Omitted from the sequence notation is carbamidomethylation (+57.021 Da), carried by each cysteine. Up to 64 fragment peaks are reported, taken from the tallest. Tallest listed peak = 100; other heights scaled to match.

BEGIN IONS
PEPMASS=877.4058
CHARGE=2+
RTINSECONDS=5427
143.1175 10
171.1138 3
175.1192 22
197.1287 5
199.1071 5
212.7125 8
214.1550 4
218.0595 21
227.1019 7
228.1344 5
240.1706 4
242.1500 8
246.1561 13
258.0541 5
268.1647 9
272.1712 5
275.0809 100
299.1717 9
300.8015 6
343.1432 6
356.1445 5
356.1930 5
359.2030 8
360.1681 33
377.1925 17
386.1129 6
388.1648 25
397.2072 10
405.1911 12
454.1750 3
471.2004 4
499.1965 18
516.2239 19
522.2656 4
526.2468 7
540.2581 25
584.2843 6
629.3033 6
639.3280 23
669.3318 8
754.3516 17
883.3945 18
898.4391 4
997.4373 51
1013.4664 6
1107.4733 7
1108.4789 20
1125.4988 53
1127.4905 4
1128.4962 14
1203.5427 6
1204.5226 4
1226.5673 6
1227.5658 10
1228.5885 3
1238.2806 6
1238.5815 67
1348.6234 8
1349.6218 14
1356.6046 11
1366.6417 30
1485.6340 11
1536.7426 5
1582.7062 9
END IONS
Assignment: CGGLQLQNEDVYMAR
Confidence in the match: confident
Backbone bonds with an ion: 13 of 14 | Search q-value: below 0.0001 | Precursor neutral mass: 1752.797 Da | Order taken from the database: C1-G2
Annotated peaks:
175.1192 → y1
246.1561 → y2
377.1925 → y3
540.2581 → y4
639.3280 → y5
754.3516 → y6
883.3945 → y7
997.4373 → y8
1125.4988 → y9
1238.5815 → y10
1366.6417 → y11
1536.7426 → y13
218.0595 → b2
275.0809 → b3
388.1648 → b4
516.2239 → b5
629.3033 → b6
360.1681 → y3-17
1108.4789 → y9-17
1348.6234 → y11-18
1349.6218 → y11-17
499.1965 → b5-17
143.1175 → internal GL-28
171.1138 → internal GL
214.1550 → internal LQ-28
228.1344 → internal GGL
242.1500 → internal LQ
299.1717 → internal GLQ
356.1930 → internal LQN

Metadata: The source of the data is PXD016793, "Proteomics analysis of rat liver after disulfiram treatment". Species of origin: Rattus norvegicus. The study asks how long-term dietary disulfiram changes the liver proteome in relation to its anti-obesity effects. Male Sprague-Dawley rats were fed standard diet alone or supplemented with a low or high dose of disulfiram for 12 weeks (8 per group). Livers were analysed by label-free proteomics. Conditions of this sample: strain: Sprague-Dawley; material: liver; treatment: disulfiram; dose: 100 mg/kg body weight; medium: standard diet; time: 12 weeks. The proteins had been digested by trypsin. Spectra from Q Exactive, fragmentation method HCD.